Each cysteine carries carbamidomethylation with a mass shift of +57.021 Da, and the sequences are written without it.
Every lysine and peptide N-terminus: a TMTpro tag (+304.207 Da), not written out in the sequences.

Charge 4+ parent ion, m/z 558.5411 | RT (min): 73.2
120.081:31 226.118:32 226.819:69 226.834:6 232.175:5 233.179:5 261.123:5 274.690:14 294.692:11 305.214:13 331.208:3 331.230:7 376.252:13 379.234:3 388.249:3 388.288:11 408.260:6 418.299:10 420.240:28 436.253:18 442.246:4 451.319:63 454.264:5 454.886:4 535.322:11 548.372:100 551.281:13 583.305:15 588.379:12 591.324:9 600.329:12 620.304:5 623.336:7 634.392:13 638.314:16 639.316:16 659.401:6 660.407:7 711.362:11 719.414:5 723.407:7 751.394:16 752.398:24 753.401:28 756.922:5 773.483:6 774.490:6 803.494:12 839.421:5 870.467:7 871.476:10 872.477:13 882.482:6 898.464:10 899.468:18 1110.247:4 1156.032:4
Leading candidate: DYQQFSLYYMHK
Conf.: 99%
Chemical formula: C92[13C]14H153N19[15N]4O27S; Calculated monoisotopic mass: 2230.1378 Da; Error: -1.1 ppm
Peak annotations:
120.081,imm F
294.692,y2++
305.214,whole tag
420.240,b1
451.319,y1
583.305,b2
588.379,y2
623.336,y7++
711.362,b3
719.414,y3
839.421,b4
882.482,y4

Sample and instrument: The peptides come from proteins digested with trypsin. Instrument: Orbitrap Fusion Lumos.